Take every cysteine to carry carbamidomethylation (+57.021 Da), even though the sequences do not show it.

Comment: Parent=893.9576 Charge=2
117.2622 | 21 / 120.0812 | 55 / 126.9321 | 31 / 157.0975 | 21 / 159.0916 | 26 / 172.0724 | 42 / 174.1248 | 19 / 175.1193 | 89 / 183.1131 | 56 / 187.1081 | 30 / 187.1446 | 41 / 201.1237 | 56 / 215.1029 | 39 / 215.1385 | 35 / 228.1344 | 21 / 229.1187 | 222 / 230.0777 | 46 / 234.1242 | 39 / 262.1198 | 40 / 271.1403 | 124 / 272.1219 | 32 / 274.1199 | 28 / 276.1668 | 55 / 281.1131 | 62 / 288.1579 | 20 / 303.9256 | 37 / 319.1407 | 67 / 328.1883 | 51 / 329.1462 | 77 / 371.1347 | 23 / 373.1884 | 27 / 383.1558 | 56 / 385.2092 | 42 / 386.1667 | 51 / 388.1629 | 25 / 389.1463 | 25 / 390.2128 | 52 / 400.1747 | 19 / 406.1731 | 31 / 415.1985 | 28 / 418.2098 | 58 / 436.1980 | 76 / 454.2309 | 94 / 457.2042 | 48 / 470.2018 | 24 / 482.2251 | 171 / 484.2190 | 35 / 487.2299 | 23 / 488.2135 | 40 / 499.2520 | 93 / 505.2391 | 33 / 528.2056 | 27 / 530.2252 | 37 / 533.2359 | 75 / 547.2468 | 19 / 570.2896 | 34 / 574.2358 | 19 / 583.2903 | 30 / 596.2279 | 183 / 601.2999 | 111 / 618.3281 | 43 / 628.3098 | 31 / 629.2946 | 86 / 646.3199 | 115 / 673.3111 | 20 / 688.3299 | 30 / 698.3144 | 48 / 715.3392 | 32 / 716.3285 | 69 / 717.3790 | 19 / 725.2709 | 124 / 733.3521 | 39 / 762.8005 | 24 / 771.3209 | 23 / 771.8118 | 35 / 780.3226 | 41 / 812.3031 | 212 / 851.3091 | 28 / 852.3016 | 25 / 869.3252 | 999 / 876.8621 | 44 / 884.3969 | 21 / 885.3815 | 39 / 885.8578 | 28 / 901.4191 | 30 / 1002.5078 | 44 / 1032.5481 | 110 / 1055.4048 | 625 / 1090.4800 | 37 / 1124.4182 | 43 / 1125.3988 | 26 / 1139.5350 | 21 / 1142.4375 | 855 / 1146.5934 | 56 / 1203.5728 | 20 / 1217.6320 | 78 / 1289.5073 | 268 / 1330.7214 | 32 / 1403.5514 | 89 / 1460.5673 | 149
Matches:
  NDVQIANPAFIQDSVR - 90%
Modifications: none; Formula: C77H123N23O26; Monoisotopic mass: 1785.9010 Da; Precursor error: -0.2 ppm; Source protein: Protein mono-ADP-ribosyltransferase PARP4 (Parp4, E9PYK3); Taxon: Mus musculus; Observed mass: 1785.901 Da
Peak annotations:
120.0812	imm F
175.1193	y1
230.0777	b2
329.1462	b3
457.2042	b4
570.2896	b5
1032.5481	y9
1146.5934	y10
1217.6320	y11
1330.7214	y12
Looks chimeric with: LDVGNFSWGSECCTR/2 at m/z 894.38, with b2 229.1187, y2 276.1668, b3 328.1883, b4 385.2092, y3 436.1980, b5 499.2520, y4 596.2279, b6 646.3199, y5 725.2709, b7 733.3521, y6 812.3031, y7 869.3252, y8 1055.4048, y9 1142.4375, y10 1289.5073, y11 1403.5514, y12 1460.5673

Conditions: Sample species: Mus musculus. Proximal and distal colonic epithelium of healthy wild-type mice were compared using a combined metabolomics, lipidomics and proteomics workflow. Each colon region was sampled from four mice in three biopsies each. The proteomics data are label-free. Conditions of this sample: genotype: wild type; health: healthy. The proteins underwent trypsin digestion. Tandem mass spectra were obtained on Q Exactive HF-X by means of HCD fragmentation.